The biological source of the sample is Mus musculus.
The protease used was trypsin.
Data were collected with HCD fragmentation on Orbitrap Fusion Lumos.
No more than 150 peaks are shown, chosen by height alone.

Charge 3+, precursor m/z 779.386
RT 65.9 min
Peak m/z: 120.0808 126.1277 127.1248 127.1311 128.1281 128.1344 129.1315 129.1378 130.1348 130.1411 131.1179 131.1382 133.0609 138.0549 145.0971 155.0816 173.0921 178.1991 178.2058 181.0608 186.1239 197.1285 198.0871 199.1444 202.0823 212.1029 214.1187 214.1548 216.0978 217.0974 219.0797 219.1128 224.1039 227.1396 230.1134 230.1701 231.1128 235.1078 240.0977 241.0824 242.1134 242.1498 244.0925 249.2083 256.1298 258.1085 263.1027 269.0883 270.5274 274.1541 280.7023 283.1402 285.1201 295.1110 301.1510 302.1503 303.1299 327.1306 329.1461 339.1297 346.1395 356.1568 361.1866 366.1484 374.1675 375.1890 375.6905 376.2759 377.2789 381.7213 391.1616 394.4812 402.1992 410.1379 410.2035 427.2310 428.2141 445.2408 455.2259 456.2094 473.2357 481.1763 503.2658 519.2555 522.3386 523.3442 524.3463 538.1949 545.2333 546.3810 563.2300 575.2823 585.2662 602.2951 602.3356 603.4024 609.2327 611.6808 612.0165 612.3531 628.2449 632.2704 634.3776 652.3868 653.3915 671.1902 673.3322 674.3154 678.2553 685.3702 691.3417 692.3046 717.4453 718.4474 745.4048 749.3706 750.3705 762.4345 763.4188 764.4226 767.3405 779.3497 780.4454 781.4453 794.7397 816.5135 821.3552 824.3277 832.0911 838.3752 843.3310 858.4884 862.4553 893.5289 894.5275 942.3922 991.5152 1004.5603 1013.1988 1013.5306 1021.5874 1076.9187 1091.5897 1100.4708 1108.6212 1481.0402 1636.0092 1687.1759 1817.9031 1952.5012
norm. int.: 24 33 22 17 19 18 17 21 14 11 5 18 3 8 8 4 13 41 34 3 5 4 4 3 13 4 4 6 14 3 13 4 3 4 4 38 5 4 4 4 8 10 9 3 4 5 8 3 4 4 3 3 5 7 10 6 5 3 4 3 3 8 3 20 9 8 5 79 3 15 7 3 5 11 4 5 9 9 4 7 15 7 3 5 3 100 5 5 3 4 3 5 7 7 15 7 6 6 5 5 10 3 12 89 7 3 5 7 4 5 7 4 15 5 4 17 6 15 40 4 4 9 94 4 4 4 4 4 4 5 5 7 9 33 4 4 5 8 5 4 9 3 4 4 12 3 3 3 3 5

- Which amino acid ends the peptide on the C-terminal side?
  K = lysine.

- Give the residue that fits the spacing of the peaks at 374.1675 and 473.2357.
  The separation is 99.0682, consistent with valine (V) at residue mass 99.0684.

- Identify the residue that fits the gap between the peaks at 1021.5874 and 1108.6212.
  It works out to 87.0338, which fits serine (S) (residue mass 87.0320).

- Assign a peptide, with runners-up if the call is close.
  ATSNVFAM[+15.9949]FDQSQIQEFK[+229.1629] (0.99)

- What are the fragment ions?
  - 523.3442: y_2
- 652.3868: y_3
- 376.2759: y_1
- 763.4188: y_4-NH3
- 230.1701: tag ion
- 893.5289: y_5
- 126.1277: reporter ion
- 120.0808: immonium F
- 127.1248: reporter ion
- 129.1378: reporter ion
- 366.1484: internal FAM[+15.9949]
- 128.1281: reporter ion
- 131.1382: reporter ion
- 128.1344: reporter ion
- 129.1315: reporter ion
- 127.1311: reporter ion
- 381.7213: y_4-H2O^2+
- 473.2357: b_5
- 762.4345: y_4-H2O
- 216.0978: internal QS
- 130.1348: reporter ion
- 219.0797: internal AM[+15.9949]
- 173.0921: b_2
- 202.0823: internal SN
- 1108.6212: y_7
- 634.3776: y_3-H2O
- 410.1379: internal M[+15.9949]FD
- 130.1411: reporter ion
- 301.1510: internal SNV
- 242.1498: internal QI
- 1021.5874: y_6
- 374.1675: b_4
- 244.0925: internal DQ
- 445.2408: a_5
- 263.1027: internal FD
- 1004.5603: y_6-NH3
- 356.1568: b_4-H2O
- 242.1134: b_3-H2O
- 145.0971: a_2
- 481.1763: internal AM[+15.9949]FD
- 391.1616: internal FDQ
- 691.3417: b_7
- 295.1110: internal M[+15.9949]F
- 456.2094: b_5-NH3
- 602.2951: b_6-H2O
- 674.3154: b_7-NH3
- 653.3915: y_3 M+1
- 214.1548: internal QI-CO
- 524.3463: y_2 M+1
- 402.1992: internal TSNV
- 538.1949: internal M[+15.9949]FDQ
- 838.3752: b_8
- 258.1085: internal QE
- 303.1299: internal TSN
- 673.3322: b_7-H2O
- 186.1239: internal NV-CO
- 285.1201: internal TSN-H2O
- 230.1134: internal QE-CO
- 155.0816: b_2-H2O
- 240.0977: internal QE-H2O
- 198.0871: internal QS-H2O
- 764.4226: y_4-NH3 M+1
- 821.3552: b_8-NH3
- 219.1128: internal FA
- 1100.4708: b_10
- 894.5275: y_5 M+1
- 1091.5897: y_7-NH3
- 455.2259: b_5-H2O
- 235.1078: internal FD-CO
- 214.1187: internal NV
- 377.2789: y_1 M+1
- 283.1402: internal SNV-H2O
- 361.1866: internal NVF

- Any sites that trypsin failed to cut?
  Missed sites: 0.

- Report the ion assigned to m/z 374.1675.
  m/z: 374.1675 | Ion: b_4 | Description: the first 4 residues (ATSN), charge 1+